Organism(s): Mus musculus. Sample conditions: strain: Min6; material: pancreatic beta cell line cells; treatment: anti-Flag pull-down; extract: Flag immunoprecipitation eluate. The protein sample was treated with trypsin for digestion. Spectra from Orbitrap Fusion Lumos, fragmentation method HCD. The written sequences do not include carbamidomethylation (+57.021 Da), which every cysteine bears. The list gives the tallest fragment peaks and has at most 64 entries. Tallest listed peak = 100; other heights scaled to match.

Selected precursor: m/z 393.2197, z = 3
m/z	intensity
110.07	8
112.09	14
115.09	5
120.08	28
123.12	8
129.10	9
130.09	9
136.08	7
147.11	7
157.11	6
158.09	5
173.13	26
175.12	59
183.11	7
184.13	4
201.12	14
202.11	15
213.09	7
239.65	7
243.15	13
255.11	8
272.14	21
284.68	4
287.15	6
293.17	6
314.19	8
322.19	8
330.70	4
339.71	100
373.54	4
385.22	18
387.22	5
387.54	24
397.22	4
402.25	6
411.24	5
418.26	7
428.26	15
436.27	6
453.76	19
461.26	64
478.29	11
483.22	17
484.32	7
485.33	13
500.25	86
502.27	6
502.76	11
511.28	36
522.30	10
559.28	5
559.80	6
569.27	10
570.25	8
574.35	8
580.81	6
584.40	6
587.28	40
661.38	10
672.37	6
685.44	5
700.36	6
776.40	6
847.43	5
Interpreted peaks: {"175.12": "y1 +R", "478.29": "y3 +FR", "239.65": "y3^2+", "339.71": "y5^2+ +SI", "397.22": "y6^2+ +D", "453.76": "y7^2+ +L", "511.28": "y8^2+ +D", "272.14": "b2 +RD", "385.22": "b3 +L", "500.25": "b4 +D", "587.28": "b5 +S", "700.36": "b6 +I", "847.43": "b7 +F", "502.27": "b8^2+ +R", "157.11": "y1-H2O", "158.09": "y1-NH3", "314.19": "y2-NH3", "461.26": "y3-NH3", "574.35": "y4-NH3", "661.38": "y5-NH3", "330.70": "y5-H2O^2+", "776.40": "y6-NH3", "502.76": "y8-NH3^2+", "255.11": "b2-NH3", "483.22": "b4-NH3", "569.27": "b5-H2O", "570.25": "b5-NH3", "672.37": "a6", "387.22": "parent-H2O^3+", "387.54": "parent-NH3^3+", "173.13": "SI-CO internal", "183.11": "SI-H2O internal", "201.12": "SI internal", "112.09": "imm R-NH3", "120.08": "imm F"}
Suggested sequence: RDLDSIFRR
How sure: very high, 99%
Modifications: none
Formula: C50H84N18O15
Cleavages seen: 8 of 8
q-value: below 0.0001
Species: Mus musculus
Measured neutral mass: 1176.637 Da